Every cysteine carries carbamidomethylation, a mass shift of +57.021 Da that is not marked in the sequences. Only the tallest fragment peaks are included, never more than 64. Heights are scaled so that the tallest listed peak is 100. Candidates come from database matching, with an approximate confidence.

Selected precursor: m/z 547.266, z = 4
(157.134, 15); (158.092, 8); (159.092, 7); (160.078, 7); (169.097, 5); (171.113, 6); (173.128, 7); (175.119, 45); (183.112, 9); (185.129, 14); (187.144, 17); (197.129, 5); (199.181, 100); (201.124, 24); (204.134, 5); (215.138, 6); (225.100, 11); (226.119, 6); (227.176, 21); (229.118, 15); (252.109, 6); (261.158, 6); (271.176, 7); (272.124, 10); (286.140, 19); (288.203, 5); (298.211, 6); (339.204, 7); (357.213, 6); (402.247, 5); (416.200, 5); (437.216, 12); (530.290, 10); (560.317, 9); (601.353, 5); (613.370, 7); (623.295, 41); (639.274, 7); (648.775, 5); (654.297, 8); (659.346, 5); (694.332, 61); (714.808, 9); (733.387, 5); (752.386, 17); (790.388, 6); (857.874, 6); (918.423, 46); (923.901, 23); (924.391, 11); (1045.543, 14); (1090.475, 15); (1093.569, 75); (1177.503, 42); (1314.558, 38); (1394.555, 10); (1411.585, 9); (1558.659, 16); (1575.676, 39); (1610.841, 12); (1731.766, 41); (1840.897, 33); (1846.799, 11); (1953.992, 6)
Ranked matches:
#1 LILDGVFNHSGDSHAWFDR | very high, 99%
Formula: C99H140N28O29 | Bonds covered: 14 of 18 | Precursor neutral mass: 2185.035 Da | Order not shown by the fragments: G5-V6, G11-D12, F17-D18
Peak annotations: 199.181 is a2; 694.332 is y5; 918.423 is y7; 175.119 is y1; 1177.503 is y10; 1731.766 is y15; 623.295 is y4; 1575.676 is y13; 1314.558 is y11; 201.124 is LD-CO internal; 923.901 is y16++; 227.176 is b2; 286.140 is LDG internal; 1558.659 is y13-NH3; 229.118 is LD internal; 1090.475 is y9; 437.216 is y3; 1846.799 is y16; 225.100 is HS internal; 272.124 is DGV internal; 714.808 is y12++; 1411.585 is y12-NH3; 158.092 is y1-NH3; 159.092 is imm. W; 252.109 is NH internal; 857.874 is y15-NH3++; 416.200 is y6++; 648.775 is y11-H2O++

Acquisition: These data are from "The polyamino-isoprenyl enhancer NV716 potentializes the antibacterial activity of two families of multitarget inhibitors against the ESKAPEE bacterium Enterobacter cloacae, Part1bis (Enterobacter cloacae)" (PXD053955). Sample origin: Enterobacter cloacae. Sample details: strain: ATCC 23355; material: cell lysate; extract: streptavidin enrichment of click-labelled proteins. Digest: trypsin. Instrument | Q Exactive Plus. Fragment m/z values are singly charged equivalents where a charge could be assigned, and as recorded otherwise.